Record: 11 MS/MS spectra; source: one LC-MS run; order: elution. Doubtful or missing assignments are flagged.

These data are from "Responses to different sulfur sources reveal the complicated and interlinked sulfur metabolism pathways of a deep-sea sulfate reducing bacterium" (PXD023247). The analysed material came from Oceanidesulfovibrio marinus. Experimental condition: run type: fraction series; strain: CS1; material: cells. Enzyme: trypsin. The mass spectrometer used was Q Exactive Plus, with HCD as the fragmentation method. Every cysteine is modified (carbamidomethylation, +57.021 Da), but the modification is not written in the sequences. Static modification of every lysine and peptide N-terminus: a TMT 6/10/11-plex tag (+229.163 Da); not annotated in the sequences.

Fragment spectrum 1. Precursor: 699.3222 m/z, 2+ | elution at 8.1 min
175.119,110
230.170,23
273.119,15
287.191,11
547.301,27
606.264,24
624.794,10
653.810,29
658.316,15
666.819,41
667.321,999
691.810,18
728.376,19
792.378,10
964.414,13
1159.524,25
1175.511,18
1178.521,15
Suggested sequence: GM[Oxidation]AASEQGMDR
Confidence: 90%
Competing matches: n/a
Calculated mass: 1396.6278 Da
Annotated peaks: 175.119 y1; 230.170 tag ion; 273.119 y2-NH3; 287.191 b1; 606.264 y5; 667.321 p-CH4SO 2+; 728.376 b6-CH4SO; 792.378 b6; 964.414 y9; 1159.524 b10-CH4SO

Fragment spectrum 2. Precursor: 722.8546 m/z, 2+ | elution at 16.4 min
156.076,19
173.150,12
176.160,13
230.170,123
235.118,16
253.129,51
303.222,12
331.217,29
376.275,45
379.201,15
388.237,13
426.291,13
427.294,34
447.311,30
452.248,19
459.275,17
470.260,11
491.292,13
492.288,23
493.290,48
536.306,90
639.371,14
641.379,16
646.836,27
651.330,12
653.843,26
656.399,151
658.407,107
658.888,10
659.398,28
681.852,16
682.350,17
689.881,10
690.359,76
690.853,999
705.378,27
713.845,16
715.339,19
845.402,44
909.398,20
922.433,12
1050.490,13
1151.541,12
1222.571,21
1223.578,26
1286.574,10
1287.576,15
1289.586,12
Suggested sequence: TGAGMM[Oxidation]DCK
Confidence: 45%
Competing matches: TGAGM[Oxidation]MDCK (prob. 40%)
Annotated peaks for the leading candidate: 230.170 tag ion; 303.222 a1; 331.217 b1; 376.275 y1; 388.237 b2; 459.275 b3; 536.306 y2; 651.330 y3; 690.853 p-CH4SO 2+; 713.845 p-H2O 2+; 845.402 b7-CH4SO; 909.398 b7; 922.433 y6-CH4SO; 1050.490 y8-CH4SO

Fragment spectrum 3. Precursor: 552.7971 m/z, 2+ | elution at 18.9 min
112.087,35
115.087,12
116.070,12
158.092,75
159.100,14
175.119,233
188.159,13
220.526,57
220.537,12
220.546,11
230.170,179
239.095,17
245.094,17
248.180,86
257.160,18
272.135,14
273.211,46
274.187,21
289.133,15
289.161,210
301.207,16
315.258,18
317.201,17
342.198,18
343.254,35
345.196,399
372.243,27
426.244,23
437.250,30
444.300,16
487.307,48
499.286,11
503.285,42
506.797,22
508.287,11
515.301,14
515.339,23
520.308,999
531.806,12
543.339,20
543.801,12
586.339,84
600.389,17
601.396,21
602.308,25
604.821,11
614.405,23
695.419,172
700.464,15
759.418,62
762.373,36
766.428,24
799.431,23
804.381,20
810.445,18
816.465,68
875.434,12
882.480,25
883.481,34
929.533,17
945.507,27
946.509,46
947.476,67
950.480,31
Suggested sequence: AAMPAQMR
Confidence: 90%
Competing matches: n/a
Calculated mass: 1103.5783 Da
Annotated peaks: 112.087 immonium R-NH3; 158.092 y1-NH3; 175.119 y1; 230.170 tag ion; 273.211 a1; 289.133 y2-NH3; 301.207 b1; 372.243 b2; 503.285 b3; 602.308 y5; 799.431 b6; 804.381 y7
Probably mixed in: LTAVSDGGR, 2+, precursor 552.82. Ions: 289.161 y3; 444.300 b2; 515.339 b3; 614.405 b4; 762.373 y8; 816.465 b6

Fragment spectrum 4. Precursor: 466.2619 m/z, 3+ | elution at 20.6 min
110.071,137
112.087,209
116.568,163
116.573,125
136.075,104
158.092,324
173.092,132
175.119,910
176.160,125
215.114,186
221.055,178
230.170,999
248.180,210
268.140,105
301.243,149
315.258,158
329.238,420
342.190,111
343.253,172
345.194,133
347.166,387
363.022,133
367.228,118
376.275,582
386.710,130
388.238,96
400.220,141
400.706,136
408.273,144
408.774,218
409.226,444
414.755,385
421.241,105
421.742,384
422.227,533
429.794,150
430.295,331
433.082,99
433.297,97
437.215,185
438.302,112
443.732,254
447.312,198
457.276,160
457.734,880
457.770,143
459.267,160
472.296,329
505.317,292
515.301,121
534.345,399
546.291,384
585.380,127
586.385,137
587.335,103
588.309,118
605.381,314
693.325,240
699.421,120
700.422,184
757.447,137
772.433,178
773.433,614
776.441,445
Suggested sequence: AMNM[Oxidation]VASAK
Confidence: 90%
Competing matches: n/a
Calculated mass: 1395.7620 Da
Annotated peaks: 230.170 tag ion; 376.275 y1; 447.312 y2; 534.345 y3; 546.291 b3; 605.381 y4; 693.325 b4

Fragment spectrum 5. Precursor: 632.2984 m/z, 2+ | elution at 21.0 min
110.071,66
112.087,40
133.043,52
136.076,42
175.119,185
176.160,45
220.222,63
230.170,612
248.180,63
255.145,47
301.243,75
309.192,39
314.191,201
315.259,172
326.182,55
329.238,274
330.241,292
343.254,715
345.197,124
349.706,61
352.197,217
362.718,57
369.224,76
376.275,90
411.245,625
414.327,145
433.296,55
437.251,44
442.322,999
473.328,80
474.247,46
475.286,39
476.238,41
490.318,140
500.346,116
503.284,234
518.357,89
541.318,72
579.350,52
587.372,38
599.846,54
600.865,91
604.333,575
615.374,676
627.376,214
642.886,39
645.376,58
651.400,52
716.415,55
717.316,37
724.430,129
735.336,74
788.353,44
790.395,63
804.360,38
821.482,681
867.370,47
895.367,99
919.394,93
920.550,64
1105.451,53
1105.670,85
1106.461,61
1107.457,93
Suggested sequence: DMAGMCPPR
Confidence: 90%
Competing matches: n/a
Calculated mass: 1262.5773 Da
Annotated peaks: 112.087 immonium R-NH3; 133.043 immonium C(cam); 175.119 y1; 230.170 tag ion; 255.145 y2-NH3; 345.197 b1; 352.197 y3-NH3; 369.224 y3; 476.238 b2; 717.316 y6; 735.336 b5; 788.353 y7; 867.370 a6; 895.367 b6; 919.394 y8
Probably mixed in: LVPPHGGK, 2+, precursor 631.90. Ions: 376.275 y1; 433.296 y2; 442.322 b2; 490.318 y3; 627.376 y4; 724.430 y5; 821.482 y6; 920.550 y7

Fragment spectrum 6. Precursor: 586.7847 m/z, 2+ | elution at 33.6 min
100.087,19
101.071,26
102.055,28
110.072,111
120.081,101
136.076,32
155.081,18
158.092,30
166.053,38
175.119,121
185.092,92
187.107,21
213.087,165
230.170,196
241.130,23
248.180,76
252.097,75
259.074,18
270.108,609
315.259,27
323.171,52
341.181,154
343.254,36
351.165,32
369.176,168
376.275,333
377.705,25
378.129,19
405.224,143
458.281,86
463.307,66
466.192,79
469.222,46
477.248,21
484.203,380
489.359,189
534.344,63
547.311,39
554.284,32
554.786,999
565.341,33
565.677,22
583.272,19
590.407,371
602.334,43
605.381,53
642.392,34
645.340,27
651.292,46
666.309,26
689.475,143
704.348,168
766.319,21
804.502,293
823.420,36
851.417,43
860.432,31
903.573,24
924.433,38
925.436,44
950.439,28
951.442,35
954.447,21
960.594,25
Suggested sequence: IDMDFM[Oxidation]R
Confidence: 90%
Competing matches: n/a
Calculated mass: 1171.5569 Da
Annotated peaks: 120.081 immonium F; 158.092 y1-NH3; 175.119 y1; 230.170 tag ion; 315.259 a1; 343.254 b1; 405.224 y3-CH4SO; 458.281 b2; 469.222 y3; 554.786 p-CH4SO 2+; 651.292 y5-CH4SO; 704.348 b4; 766.319 y6-CH4SO; 823.420 a5; 851.417 b5

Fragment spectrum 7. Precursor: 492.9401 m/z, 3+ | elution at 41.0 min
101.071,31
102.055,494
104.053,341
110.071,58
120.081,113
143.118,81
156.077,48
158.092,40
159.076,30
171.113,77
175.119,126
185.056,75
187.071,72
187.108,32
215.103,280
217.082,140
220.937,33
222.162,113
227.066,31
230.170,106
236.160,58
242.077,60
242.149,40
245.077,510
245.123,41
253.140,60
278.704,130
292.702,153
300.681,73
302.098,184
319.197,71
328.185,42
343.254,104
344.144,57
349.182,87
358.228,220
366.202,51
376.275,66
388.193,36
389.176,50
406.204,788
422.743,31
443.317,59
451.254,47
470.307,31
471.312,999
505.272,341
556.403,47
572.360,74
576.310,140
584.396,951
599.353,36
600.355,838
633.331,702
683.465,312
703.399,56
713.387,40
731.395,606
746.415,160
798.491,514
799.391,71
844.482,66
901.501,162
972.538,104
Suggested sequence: IQEMLGAVGSSR
Confidence: 99%
Competing matches: n/a
Calculated mass: 1475.7969 Da
Annotated peaks: 101.071 immonium Q; 102.055 immonium E; 104.053 immonium M; 143.118 LG-CO internal; 158.092 y1-NH3; 171.113 LG internal; 175.119 y1; 230.170 tag ion; 242.149 LGA internal; 245.123 y2-NH3; 253.140 y5 2+; 343.254 b1; 349.182 y3; 388.193 y4-H2O; 389.176 y4-NH3; 406.204 y4; 443.317 a2; 471.312 b2; 505.272 y5; 572.360 a3; 576.310 y6; 600.355 b3; 633.331 y7; 703.399 a4; 713.387 b4-H2O; 731.395 b4; 746.415 y8; 844.482 b5; 901.501 b6; 972.538 b7

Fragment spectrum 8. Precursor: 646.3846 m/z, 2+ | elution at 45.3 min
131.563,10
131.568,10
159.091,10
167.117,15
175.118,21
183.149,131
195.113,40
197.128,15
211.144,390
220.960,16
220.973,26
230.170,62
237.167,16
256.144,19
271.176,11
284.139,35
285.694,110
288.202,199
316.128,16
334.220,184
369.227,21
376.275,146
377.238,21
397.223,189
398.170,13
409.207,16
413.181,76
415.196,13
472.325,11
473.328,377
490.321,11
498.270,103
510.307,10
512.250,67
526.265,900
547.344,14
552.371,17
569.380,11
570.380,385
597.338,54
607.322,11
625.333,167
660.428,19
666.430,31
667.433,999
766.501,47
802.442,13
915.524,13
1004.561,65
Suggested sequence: FLGIAGTDLR
Confidence: 90%
Competing matches: n/a
Calculated mass: 1290.7499 Da
Annotated peaks: 175.118 y1; 230.170 tag ion; 271.176 y2-NH3; 288.202 y2; 377.238 b1; 490.321 b2; 547.344 b3; 660.428 b4; 802.442 y8; 915.524 y9; 1004.561 b8

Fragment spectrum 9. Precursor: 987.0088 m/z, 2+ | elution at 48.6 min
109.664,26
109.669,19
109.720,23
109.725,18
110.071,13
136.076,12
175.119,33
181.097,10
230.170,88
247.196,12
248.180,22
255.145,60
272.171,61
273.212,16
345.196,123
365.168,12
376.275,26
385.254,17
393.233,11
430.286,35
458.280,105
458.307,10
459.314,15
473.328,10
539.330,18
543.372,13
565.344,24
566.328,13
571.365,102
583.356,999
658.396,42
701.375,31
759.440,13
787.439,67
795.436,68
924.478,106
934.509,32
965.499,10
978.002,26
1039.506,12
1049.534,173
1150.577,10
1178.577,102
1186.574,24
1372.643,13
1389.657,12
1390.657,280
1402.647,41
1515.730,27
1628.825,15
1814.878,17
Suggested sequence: DILSEFDEPDPTLPR
Confidence: 99%
Competing matches: n/a
Calculated mass: 1971.9992 Da
Annotated peaks: 175.119 y1; 230.170 tag ion; 255.145 y2-NH3; 272.171 y2; 345.196 b1; 385.254 y3; 430.286 a2; 458.280 b2; 543.372 a3; 565.344 y5-H2O; 566.328 y5-NH3; 571.365 b3; 583.356 y5; 658.396 b4; 759.440 a5; 787.439 b5; 795.436 y7; 924.478 y8; 934.509 b6; 978.002 p-H2O 2+; 1039.506 y9; 1049.534 b7; 1150.577 a8; 1178.577 b8; 1186.574 y10; 1372.643 b10-H2O; 1390.657 b10; 1402.647 y12; 1515.730 y13; 1628.825 y14

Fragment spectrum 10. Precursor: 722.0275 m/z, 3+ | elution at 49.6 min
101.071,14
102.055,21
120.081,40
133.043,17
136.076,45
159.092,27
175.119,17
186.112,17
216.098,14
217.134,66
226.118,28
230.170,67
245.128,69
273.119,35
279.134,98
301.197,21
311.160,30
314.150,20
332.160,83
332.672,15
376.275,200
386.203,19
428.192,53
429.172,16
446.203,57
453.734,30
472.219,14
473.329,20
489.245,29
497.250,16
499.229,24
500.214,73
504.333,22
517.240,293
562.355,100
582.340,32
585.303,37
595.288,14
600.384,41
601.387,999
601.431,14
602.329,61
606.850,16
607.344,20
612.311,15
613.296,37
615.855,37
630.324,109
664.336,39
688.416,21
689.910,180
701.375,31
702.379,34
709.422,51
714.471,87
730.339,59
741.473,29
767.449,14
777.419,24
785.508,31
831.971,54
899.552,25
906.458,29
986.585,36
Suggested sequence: VMGM[Oxidation]LESCSSQFWK
Confidence: 50%
Competing matches: VM[Oxidation]GMLESCSSQFWK (prob. 40%)
Annotated peaks for the leading candidate: 101.071 immonium Q; 102.055 immonium E; 120.081 immonium F; 133.043 immonium C(cam); 159.092 immonium W; 230.170 tag ion; 376.275 y1; 562.355 y2; 664.336 b4; 709.422 y3; 777.419 b5; 906.458 b6

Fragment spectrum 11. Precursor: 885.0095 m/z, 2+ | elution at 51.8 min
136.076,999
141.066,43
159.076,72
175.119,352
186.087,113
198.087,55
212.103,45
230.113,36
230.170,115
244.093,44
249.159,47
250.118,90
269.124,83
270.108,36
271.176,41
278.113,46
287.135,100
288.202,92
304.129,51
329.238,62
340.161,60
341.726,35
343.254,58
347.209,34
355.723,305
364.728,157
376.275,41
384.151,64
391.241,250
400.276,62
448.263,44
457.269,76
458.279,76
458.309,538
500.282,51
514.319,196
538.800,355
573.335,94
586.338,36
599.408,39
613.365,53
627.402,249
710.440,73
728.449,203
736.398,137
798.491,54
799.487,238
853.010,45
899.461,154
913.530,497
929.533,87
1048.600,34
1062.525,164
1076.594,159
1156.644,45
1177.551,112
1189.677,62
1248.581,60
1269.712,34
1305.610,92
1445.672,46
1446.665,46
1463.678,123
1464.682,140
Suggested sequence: LDQLASVAEIPIDR
Confidence: 90%
Competing matches: n/a
Calculated mass: 1767.9934 Da
Annotated peaks: 175.119 y1; 230.170 tag ion; 343.254 b1; 458.279 b2; 500.282 y4; 586.338 b3; 613.365 y5; 1156.644 b9; 1269.712 b10